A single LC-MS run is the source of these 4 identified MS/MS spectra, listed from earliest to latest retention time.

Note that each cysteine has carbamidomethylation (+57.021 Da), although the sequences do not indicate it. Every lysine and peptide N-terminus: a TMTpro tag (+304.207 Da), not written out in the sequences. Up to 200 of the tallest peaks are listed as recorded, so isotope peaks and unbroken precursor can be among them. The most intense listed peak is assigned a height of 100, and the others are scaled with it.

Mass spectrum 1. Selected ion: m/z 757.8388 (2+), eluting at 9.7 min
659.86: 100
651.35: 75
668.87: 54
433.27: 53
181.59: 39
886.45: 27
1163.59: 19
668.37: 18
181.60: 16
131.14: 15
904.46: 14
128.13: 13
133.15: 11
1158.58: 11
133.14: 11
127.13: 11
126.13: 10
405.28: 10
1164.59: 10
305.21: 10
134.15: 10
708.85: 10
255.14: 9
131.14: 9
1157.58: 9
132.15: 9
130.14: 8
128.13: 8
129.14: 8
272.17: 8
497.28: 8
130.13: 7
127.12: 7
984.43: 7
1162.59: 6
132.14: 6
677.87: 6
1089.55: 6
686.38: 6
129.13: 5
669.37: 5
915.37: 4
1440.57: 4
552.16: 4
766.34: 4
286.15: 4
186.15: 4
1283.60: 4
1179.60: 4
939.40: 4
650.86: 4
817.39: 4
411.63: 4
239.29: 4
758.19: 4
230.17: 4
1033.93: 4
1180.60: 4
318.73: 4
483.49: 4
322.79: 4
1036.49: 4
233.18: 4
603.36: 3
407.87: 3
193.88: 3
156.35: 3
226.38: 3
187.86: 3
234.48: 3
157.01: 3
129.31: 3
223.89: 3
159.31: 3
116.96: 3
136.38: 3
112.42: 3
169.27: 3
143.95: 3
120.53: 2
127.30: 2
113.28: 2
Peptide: QPS(ph)S(ph)PGPQPR [strong, 90%]
Annotated peaks: tag reporter at 126.13, tag reporter at 127.12, tag reporter at 127.13, tag reporter at 128.13, tag reporter at 128.13, tag reporter at 129.13, tag reporter at 129.14, tag reporter at 130.13, tag reporter at 130.14, tag reporter at 131.14, tag reporter at 131.14, tag reporter at 132.14, tag reporter at 132.15, tag reporter at 133.14, tag reporter at 133.15, tag reporter at 134.15, y2-NH3 at 255.14, y2 at 272.17, cleaved tag at 305.21, a1 at 405.28, b1 at 433.27, y4 at 497.28, y6 at 651.35, prec-H3PO4^2+ at 708.85, b4-H3PO4 at 766.34, y9-H3PO4 at 984.43

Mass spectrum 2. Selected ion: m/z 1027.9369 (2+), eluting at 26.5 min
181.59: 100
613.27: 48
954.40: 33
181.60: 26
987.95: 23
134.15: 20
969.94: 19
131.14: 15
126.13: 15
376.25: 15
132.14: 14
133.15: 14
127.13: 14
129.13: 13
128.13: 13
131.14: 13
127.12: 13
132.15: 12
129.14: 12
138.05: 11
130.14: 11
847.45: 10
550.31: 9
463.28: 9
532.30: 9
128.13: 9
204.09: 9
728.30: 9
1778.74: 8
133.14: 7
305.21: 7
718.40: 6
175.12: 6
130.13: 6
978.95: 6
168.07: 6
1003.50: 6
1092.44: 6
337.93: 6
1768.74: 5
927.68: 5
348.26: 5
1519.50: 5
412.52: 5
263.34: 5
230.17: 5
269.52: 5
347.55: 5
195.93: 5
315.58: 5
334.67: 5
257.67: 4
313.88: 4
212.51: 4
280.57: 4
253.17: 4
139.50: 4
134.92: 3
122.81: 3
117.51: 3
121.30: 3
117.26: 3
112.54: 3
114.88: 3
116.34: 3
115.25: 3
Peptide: ASSPAESS(ph)PEDSGYMR [strong, 85%] or ASSPAES(ph)SPEDSGYMR [very weak, 15%]
These differ only in where the modification sits.
Annotated peaks, assuming the first: tag reporter at 126.13, tag reporter at 127.12, tag reporter at 127.13, tag reporter at 128.13, tag reporter at 128.13, tag reporter at 129.13, tag reporter at 129.14, tag reporter at 130.13, tag reporter at 130.14, tag reporter at 131.14, tag reporter at 131.14, tag reporter at 132.14, tag reporter at 132.15, tag reporter at 133.14, tag reporter at 133.15, tag reporter at 134.15, y1 at 175.12, cleaved tag at 305.21, a1 at 348.26, b1 at 376.25, b2 at 463.28, b3-H2O at 532.30, b3 at 550.31, y5 at 613.27, b5 at 718.40, y6 at 728.30, b6 at 847.45, y8 at 954.40, prec-H3PO4^2+ at 978.95, b8-H3PO4 at 1003.50

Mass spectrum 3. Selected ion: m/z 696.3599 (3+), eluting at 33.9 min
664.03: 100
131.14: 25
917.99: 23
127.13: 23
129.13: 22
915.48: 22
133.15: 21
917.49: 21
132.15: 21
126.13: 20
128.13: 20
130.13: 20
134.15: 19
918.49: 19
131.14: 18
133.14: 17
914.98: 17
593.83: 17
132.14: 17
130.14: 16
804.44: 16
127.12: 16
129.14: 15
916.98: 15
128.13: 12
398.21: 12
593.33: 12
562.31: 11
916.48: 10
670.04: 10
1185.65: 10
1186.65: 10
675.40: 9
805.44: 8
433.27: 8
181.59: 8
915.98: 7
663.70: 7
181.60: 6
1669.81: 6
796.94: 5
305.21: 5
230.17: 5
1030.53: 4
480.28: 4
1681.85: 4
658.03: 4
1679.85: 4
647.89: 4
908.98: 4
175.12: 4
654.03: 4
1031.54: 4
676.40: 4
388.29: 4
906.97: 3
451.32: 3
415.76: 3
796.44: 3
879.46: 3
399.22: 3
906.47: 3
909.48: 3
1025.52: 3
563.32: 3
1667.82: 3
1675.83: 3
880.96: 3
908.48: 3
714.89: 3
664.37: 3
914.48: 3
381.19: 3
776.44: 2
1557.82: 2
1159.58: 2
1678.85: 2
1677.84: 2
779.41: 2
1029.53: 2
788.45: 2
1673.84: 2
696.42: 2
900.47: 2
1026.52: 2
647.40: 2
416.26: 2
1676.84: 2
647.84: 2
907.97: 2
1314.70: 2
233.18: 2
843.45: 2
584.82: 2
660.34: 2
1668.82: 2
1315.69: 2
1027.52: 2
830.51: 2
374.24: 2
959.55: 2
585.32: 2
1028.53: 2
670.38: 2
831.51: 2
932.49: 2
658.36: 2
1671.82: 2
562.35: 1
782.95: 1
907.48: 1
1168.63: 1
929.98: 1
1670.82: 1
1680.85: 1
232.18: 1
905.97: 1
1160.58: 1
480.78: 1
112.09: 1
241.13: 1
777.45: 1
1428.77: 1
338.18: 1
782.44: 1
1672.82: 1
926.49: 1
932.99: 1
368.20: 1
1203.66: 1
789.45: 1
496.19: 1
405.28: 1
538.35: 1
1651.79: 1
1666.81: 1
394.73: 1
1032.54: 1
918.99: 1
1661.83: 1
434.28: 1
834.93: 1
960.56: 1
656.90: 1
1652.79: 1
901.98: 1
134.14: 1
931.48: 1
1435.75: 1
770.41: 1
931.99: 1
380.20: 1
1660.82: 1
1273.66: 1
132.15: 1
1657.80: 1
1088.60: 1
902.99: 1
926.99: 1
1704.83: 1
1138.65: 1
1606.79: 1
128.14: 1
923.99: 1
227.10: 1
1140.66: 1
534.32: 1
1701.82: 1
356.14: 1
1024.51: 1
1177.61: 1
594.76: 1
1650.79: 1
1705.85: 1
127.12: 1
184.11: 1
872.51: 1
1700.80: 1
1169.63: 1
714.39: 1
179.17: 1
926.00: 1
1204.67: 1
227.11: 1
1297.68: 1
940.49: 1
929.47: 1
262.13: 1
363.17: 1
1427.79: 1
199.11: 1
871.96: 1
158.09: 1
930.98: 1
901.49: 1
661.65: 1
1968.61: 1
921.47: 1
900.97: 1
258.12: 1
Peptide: QELEPEEKPGS(ph)R [very strong, 99%]
Annotated peaks: imm R-NH3 at 112.09, tag reporter at 126.13, tag reporter at 127.12, tag reporter at 127.12, tag reporter at 127.13, tag reporter at 128.13, tag reporter at 128.13, tag reporter at 128.14, tag reporter at 129.13, tag reporter at 129.14, tag reporter at 130.13, tag reporter at 130.14, tag reporter at 131.14, tag reporter at 131.14, tag reporter at 132.14, tag reporter at 132.15, tag reporter at 132.15, tag reporter at 133.14, tag reporter at 133.15, tag reporter at 134.14, tag reporter at 134.15, y1-NH3 at 158.09, y1 at 175.12, cleaved tag at 305.21, internal EPE at 356.14, y4-H3PO4 at 398.21, y4-H3PO4 iso1 at 399.22, a1 at 405.28, y5-H3PO4^2+ at 415.76, y5-H3PO4^2+ iso1 at 416.26, b1 at 433.27, b1 iso1 at 434.28, y6-H3PO4^2+ at 480.28, y6-H3PO4^2+ iso1 at 480.78, y4 at 496.19, a2 at 534.32, b2 at 562.31, b2 iso1 at 563.32, y8-H3PO4^2+ at 593.33, y8-H3PO4^2+ iso1 at 593.83, a3 at 647.40, prec-H3PO4^3+ at 663.70, b3 at 675.40, b3 iso1 at 676.40, y10-H3PO4^2+ at 714.39, a4 at 776.44, a4 iso1 at 777.45, internal PEEK at 788.45, internal PEEK iso1 at 789.45, b8^2+ at 796.44, b8^2+ iso1 at 796.94, b4 at 804.44, b4 iso1 at 805.44, y5-H3PO4 at 830.51, y5-H3PO4 iso1 at 831.51, b5 at 901.49, y6-H3PO4 at 959.55, y6-H3PO4 iso1 at 960.56, b6 at 1030.53, b6 iso1 at 1031.54, b6 iso2 at 1032.54, y7-H3PO4 at 1088.60, b7 at 1159.58, b7 iso1 at 1160.58, y8-H3PO4 at 1185.65, y8-H3PO4 iso1 at 1186.65, y9-H3PO4 at 1314.70, y9-H3PO4 iso1 at 1315.69, y10-H3PO4 at 1427.79

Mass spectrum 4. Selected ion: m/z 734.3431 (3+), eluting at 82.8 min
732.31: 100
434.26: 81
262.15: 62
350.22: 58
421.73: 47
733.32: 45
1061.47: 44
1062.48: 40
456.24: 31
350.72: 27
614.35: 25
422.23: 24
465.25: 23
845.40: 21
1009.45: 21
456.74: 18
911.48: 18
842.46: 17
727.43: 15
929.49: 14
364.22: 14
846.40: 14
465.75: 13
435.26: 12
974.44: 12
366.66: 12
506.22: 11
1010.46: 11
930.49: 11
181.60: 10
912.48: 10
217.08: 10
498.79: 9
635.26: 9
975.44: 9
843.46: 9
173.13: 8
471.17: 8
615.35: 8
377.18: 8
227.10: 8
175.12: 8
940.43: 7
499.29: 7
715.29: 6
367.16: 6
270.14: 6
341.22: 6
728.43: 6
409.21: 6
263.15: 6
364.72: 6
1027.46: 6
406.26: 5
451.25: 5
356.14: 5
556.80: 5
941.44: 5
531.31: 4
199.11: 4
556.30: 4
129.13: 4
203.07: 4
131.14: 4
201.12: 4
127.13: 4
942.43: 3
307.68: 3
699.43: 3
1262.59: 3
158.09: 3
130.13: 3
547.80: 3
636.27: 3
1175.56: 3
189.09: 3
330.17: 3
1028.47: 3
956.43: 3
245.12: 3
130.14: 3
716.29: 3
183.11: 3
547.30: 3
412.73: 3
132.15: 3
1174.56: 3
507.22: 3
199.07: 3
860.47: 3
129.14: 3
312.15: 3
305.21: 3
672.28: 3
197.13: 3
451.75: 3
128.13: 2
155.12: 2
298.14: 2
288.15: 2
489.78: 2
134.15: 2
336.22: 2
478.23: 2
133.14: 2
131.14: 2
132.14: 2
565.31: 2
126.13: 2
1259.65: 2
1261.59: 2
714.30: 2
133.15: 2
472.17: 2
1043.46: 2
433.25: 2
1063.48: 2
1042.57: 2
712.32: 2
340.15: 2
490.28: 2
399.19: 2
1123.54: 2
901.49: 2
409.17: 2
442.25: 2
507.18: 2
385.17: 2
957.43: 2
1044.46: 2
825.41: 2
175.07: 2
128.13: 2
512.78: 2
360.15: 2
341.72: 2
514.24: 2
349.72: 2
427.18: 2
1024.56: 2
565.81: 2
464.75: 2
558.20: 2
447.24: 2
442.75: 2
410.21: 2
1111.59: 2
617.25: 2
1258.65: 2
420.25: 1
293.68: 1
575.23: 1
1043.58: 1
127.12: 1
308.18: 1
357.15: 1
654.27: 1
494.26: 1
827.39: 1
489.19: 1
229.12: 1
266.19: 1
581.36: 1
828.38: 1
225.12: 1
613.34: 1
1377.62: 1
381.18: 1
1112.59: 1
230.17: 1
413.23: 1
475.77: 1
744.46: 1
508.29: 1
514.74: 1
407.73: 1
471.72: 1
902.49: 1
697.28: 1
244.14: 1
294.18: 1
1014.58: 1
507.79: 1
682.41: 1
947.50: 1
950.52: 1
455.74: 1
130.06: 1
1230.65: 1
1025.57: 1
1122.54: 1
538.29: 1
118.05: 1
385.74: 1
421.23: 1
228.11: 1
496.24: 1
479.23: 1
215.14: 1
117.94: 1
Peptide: EPT(ph)LDSISELPEEDSR [very strong, 99%]
Annotated peaks: tag reporter at 126.13, tag reporter at 127.12, tag reporter at 127.13, tag reporter at 128.13, tag reporter at 128.13, tag reporter at 129.13, tag reporter at 129.14, tag reporter at 130.13, tag reporter at 130.14, tag reporter at 131.14, tag reporter at 131.14, tag reporter at 132.14, tag reporter at 132.15, tag reporter at 133.14, tag reporter at 133.15, tag reporter at 134.15, y1-NH3 at 158.09, internal SI-CO at 173.13, internal DS-CO at 175.07, y1 at 175.12, internal SI-H2O at 183.11, internal SE-CO at 189.09, internal SE-H2O at 199.07, internal PE-CO at 199.11, internal SI at 201.12, internal DS at 203.07, internal SE at 217.08, internal PE at 227.10, internal PE iso1 at 228.11, internal LD at 229.12, y2-H2O at 244.14, y2-NH3 at 245.12, y2 at 262.15, y2 iso1 at 263.15, internal SIS-H2O at 270.14, internal SIS at 288.15, cleaved tag at 305.21, internal ISE-H2O at 312.15, internal ISE at 330.17, internal PEE at 356.14, internal PEE iso1 at 357.15, y3-NH3 at 360.15, y6^2+ at 366.66, y6^2+ iso1 at 367.16, y3 at 377.18, a1 at 406.26, b1 at 434.26, b1 iso1 at 435.26, internal PEED at 471.17, internal PEED iso1 at 472.17, y4-NH3 at 489.19, y4 at 506.22, internal PT(ph)LD at 507.18, y4 iso1 at 507.22, b2 at 531.31, internal PEEDS at 558.20, b3-H3PO4 at 614.35, b3-H3PO4 iso1 at 615.35, y5-H2O at 617.25, y5 at 635.26, y5 iso1 at 636.27, b3 at 712.32, y6-H2O at 714.30, y6-NH3 at 715.29, y6-NH3 iso1 at 716.29, b4-H3PO4 at 727.43, b4-H3PO4 iso1 at 728.43, y6 at 732.31, y6 iso1 at 733.32, b4 at 825.41, y7-H2O at 827.39, y7-NH3 at 828.38, b5-H3PO4 at 842.46, b5-H3PO4 iso1 at 843.46, y7 at 845.40, y7 iso1 at 846.40, b6-H3PO4 at 929.49, b6-H3PO4 iso1 at 930.49, b5 at 940.43, b5 iso1 at 941.44, y8-H2O at 956.43, y8-H2O iso1 at 957.43, y8 at 974.44, y8 iso1 at 975.44, b6-H2O at 1009.45, b6-H2O iso1 at 1010.46, b6 at 1027.46, b6 iso1 at 1028.47, b7-H3PO4 at 1042.57, y9-H2O at 1043.46, b7-H3PO4 iso1 at 1043.58, y9-H2O iso1 at 1044.46, y9 at 1061.47, y9 iso1 at 1062.48, y9 iso2 at 1063.48, b7-H2O at 1122.54, y10 at 1174.56, y10 iso1 at 1175.56, b9-H3PO4 at 1258.65, b9-H3PO4 iso1 at 1259.65, y11 at 1261.59, y11 iso1 at 1262.59

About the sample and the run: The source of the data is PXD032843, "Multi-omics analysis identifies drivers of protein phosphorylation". Source organism: Mus musculus. The study asks which genetic factors drive protein phosphorylation across genetically diverse mice. Heart, kidney and liver from one male and one female mouse of each of 58 Collaborative Cross strains were profiled for proteins, phosphopeptides and transcripts. Phosphorylation QTL were mapped and mediation analysis identified kinases and other regulators. Each run is a TMT multiplex of many mice. Sample conditions: strain: Collaborative Cross strains (mixed in multiplex); material: heart; treatment: fasted 6 hours; extract: Fe-NTA phosphopeptide enrichment; multiplexed samples: male and female mice of 58 Collaborative Cross strains plus pooled reference. Proteolysis: trypsin. The spectra were recorded with HCD fragmentation.